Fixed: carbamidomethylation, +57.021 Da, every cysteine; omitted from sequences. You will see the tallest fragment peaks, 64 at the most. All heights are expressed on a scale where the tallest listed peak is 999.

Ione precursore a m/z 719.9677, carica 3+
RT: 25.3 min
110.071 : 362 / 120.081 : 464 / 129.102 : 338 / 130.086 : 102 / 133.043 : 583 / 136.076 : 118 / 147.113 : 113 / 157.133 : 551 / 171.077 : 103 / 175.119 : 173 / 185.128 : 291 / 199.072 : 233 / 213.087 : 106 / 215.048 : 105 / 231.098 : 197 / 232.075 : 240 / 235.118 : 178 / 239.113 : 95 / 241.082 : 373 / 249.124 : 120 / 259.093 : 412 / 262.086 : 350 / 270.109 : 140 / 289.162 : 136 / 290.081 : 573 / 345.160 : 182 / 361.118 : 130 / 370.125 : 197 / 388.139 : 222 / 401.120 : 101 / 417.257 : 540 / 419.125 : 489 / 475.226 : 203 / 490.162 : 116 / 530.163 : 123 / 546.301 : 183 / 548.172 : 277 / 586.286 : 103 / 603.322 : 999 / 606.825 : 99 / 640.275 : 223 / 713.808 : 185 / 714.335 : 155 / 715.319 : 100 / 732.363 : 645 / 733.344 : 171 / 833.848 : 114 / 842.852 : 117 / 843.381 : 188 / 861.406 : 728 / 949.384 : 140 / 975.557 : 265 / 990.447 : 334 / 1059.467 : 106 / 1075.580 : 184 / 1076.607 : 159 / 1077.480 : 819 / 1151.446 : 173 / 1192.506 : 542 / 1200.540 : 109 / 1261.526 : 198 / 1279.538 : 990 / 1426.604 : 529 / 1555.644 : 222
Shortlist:
  IACEEEFSDSEEEGEGGRK, 99%
Mods: only the fixed ones | Calculated mass: 2156.8804 Da | Bond coverage: 15 of 18 | Measured neutral mass: 2156.881 Da
Annotation:
110.071 : 362 (?) / 120.081 : 464 (Imm-F) / 129.102 : 338 (y1-18) / 130.086 : 102 (y1-17) / 133.043 : 583 (Imm-C(cam)) / 136.076 : 118 (?) / 147.113 : 113 (y1) / 157.133 : 551 (a2) / 171.077 : 103 (?) / 175.119 : 173 (?) / 185.128 : 291 (b2) / 199.072 : 233 (?) / 213.087 : 106 (?) / 215.048 : 105 (?) / 231.098 : 197 (internal EE-28) / 232.075 : 240 (internal AC) / 235.118 : 178 (?) / 239.113 : 95 (?) / 241.082 : 373 (internal EE-18) / 249.124 : 120 (?) / 259.093 : 412 (internal EE) / 262.086 : 350 (internal CE-28) / 270.109 : 140 (?) / 289.162 : 136 (?) / 290.081 : 573 (internal CE) / 345.160 : 182 (b3) / 361.118 : 130 (internal ACE) / 370.125 : 197 (?) / 388.139 : 222 (?) / 401.120 : 101 (?) / 417.257 : 540 (y4) / 419.125 : 489 (internal CEE) / 475.226 : 203 (?) / 490.162 : 116 (internal ACEE) / 530.163 : 123 (?) / 546.301 : 183 (y5) / 548.172 : 277 (?) / 586.286 : 103 (?) / 603.322 : 999 (y6) / 606.825 : 99 (?) / 640.275 : 223 (y12(2+)) / 713.808 : 185 (y13(2+)) / 714.335 : 155 (?) / 715.319 : 100 (?) / 732.363 : 645 (y7) / 733.344 : 171 (?) / 833.848 : 114 (y15-18(2+)) / 842.852 : 117 (y15(2+)) / 843.381 : 188 (?) / 861.406 : 728 (y8) / 949.384 : 140 (?) / 975.557 : 265 (?) / 990.447 : 334 (y9) / 1059.467 : 106 (y10-18) / 1075.580 : 184 (?) / 1076.607 : 159 (?) / 1077.480 : 819 (y10) / 1151.446 : 173 (?) / 1192.506 : 542 (y11) / 1200.540 : 109 (?) / 1261.526 : 198 (y12-18) / 1279.538 : 990 (y12) / 1426.604 : 529 (y13) / 1555.644 : 222 (y14)

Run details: The biological source of the sample is Homo sapiens. Sample details: strain: HEK293T; material: cells; genotype: control vector; treatment: control (empty vector); extract: anti-Flag immunoprecipitation. The digest was prepared with trypsin. Measured on Orbitrap Fusion Lumos (HCD).